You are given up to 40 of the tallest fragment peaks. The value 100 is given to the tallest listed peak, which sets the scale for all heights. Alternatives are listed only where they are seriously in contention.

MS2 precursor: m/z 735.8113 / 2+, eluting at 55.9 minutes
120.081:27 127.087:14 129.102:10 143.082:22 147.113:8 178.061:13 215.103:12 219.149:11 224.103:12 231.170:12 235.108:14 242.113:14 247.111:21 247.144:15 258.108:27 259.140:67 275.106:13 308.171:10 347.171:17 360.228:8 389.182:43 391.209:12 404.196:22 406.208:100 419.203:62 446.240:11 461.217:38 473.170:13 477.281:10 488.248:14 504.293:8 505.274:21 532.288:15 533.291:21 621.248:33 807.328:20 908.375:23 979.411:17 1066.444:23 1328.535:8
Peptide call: (+43.01)-VDFSATWC(+57.02)GPC(+57.02)K (prob. 99%)
PTMs: carbamylation on the N-terminus, carbamidomethylation on C8 and carbamidomethylation on C11; Formula: C63H91N17O20S2; Monoisotopic mass: 1469.6068 Da; Explained intensity: 32%; Backbone bonds with an ion: 10 of 11; Protein match: Thioredoxin (TXN, P10599); Protein's organism: Homo sapiens; Precursor neutral mass: 1469.608 Da; Residues the ladder does not order: P10-C11
Peak annotations:
immonium F	120.08
y1-H2O	129.10
b1	143.08
y1	147.11
b2	258.11
y3	404.20
y4	461.22
y5	621.25
y6	807.33
y7	908.38
y8	979.41
y9	1066.44
y11	1328.54

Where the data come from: The sample was obtained from Homo sapiens. How were the ions fragmented? By HCD.